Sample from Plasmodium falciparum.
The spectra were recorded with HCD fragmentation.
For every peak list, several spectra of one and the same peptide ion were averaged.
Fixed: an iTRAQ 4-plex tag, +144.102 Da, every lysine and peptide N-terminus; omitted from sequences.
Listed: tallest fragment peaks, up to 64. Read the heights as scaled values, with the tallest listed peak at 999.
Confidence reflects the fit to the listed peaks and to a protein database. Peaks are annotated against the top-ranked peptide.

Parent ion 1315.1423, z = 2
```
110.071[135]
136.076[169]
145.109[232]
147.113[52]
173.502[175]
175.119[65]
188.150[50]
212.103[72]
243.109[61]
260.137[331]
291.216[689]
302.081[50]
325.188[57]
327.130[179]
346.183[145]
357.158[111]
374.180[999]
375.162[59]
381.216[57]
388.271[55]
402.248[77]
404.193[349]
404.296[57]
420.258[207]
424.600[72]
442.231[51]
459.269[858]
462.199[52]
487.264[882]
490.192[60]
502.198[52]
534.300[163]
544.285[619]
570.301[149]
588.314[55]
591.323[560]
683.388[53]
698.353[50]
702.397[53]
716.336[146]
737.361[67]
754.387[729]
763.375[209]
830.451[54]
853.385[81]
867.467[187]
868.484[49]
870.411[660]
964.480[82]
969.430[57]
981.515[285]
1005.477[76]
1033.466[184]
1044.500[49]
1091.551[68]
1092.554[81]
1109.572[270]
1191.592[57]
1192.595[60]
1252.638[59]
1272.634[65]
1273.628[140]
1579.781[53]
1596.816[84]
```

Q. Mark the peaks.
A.
374.180: b2
487.264: b3
459.269: a3
754.387: y5
291.216: y1
870.411: b8
544.285: b4
591.323: y4
260.137: b1
981.515: y7
1109.572: y8
145.109: intact tag
420.258: y2
867.467: y6
1033.466: b9
327.130: int PGGD
136.076: Imm-Y
534.300: y3
346.183: a2
1596.816: y12
964.480: y7-NH3
853.385: b8-NH3
1092.554: y8-NH3
402.248: y2-H2O
1005.477: a9
212.103: int PN
1272.634: y9
243.109: int QN
490.192: int DYPN
375.162: int YPN
325.188: int PNL
1579.781: y12-NH3
698.353: b6
868.484: y6 iso1

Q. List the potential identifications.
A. DNIGPGGDYPNLYQNIYGNEK
ID confidence: 99%
Other contenders: none

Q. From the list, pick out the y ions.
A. y1, y2, y3, y4, y5, y6, y7, y8, y9 and y12.

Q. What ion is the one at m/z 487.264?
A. What appears at m/z 487.264 is b3, namely the first 3 residues (DNI), charge 1+.